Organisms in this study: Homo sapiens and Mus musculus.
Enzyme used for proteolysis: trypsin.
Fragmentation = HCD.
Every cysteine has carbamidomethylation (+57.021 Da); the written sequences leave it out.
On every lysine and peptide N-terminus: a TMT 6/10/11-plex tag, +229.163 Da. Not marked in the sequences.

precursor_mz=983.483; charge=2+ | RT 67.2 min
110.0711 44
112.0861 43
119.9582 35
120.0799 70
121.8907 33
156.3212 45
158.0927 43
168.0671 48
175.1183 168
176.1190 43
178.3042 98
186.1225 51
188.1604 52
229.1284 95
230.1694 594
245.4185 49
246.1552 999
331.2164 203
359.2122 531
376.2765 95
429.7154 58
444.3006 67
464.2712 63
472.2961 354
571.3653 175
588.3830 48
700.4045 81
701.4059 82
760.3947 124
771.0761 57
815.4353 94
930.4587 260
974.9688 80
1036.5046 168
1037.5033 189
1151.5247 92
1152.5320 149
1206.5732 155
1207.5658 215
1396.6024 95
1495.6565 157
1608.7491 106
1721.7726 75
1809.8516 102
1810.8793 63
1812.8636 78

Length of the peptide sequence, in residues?
It contains 15 residues.

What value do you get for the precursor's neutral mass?
A neutral mass of 1964.951 Da follows from (m/z − 1.00728) × 2.

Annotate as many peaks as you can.
112.0861 = imm. R-NH3 | 120.0799 = imm. F | 158.0927 = y1-NH3 | 175.1183 = y1 | 229.1284 = y2-NH3 | 230.1694 = whole tag | 246.1552 = y2 | 331.2164 = a1 | 359.2122 = b1 | 444.3006 = a2 | 472.2961 = b2 | 571.3653 = b3 | 700.4045 = b4 | 760.3947 = y7 | 815.4353 = b5 | 930.4587 = b6 | 974.9688 = parent-NH3^2 | 1036.5046 = y9 | 1037.5033 = y9 M+1 | 1151.5247 = y10 | 1206.5732 = b8

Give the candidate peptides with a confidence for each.
1. ELVEDDFEVNVSDAR	0.99